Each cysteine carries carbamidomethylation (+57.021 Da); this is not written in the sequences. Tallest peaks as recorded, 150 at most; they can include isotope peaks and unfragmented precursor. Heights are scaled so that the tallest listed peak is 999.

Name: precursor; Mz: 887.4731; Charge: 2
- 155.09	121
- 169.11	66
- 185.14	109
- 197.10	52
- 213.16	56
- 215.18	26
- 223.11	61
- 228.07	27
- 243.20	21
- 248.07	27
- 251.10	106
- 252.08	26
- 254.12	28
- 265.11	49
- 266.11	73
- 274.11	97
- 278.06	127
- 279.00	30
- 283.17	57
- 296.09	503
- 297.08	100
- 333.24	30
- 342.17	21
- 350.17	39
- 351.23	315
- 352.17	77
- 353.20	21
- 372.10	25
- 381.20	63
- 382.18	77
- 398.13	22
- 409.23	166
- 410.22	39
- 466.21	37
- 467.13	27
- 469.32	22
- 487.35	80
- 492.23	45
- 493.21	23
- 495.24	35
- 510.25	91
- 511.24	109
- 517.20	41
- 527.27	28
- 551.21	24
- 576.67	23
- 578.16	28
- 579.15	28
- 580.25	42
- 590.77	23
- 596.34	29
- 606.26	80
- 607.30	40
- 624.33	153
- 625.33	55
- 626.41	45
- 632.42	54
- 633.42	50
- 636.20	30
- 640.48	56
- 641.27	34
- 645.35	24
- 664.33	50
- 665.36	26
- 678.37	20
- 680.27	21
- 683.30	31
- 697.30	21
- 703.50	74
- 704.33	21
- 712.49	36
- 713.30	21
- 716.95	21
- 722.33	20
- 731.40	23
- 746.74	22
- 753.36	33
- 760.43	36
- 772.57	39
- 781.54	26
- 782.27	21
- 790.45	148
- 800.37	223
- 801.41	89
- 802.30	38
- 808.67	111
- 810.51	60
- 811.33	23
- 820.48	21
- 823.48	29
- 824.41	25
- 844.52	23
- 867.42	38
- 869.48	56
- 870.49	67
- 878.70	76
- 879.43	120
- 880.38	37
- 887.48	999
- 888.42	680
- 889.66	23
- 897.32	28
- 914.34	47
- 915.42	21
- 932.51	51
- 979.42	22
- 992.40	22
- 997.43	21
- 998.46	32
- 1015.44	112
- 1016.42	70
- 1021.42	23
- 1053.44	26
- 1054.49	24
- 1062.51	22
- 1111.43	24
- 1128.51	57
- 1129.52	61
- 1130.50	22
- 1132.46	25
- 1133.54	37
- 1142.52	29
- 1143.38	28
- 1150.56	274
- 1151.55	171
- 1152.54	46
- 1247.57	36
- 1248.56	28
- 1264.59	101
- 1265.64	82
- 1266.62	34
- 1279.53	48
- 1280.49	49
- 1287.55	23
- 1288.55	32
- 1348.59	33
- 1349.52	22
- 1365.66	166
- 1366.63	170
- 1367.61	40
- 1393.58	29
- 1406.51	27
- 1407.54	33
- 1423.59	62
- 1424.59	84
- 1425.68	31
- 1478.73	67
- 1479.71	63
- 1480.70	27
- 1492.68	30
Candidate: SAHLTNPWNEHK[Label:13C(6)15N(2)]PVK[Label:13C(6)15N(2)] (99%)
Intensity explained: 37%
Protein: YTH domain-containing protein 1 (YTHDC1, Q96MU7)
Protein positions: 458-472
Organism: Homo sapiens
Measured neutral mass: 1772.932 Da
Order not shown by the fragments: S1-A2, E10-H11
Identified fragments:
mz,ion
155.09,y1
254.12,y2
351.23,y3
487.35,y4
753.36,y6
867.42,y7
527.27,y8++
1150.56,y9
1264.59,y10
1365.66,y11
1478.73,y12
808.67,y13++
296.09,b3
409.23,b4
510.25,b5
1021.42,b9
511.24,b9++
1287.55,b11
1423.59,b12
810.51,b14++
333.24,y3-H2O
469.32,y4-H2O
1247.57,y10-NH3
278.06,b3-H2O
492.23,b5-H2O
606.26,b6-H2O
1132.46,b10-H2O
381.20,a4
596.34,a6
1492.68,a13
624.33,b6 or y5
878.70,precursor-H2O++
352.17,y3 iso1
410.22,b4 iso1
1151.55,y9 iso1
1248.56,y10-NH3 iso1
1265.64,y10 iso1
1366.63,y11 iso1
1479.71,y12 iso1

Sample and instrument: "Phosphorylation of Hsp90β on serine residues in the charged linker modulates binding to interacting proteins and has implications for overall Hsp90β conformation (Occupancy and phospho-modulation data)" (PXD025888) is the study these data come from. Source species: Homo sapiens. For these measurements the instrument was Orbitrap Fusion. MS2 resolution: low (0.5 m/z tolerance).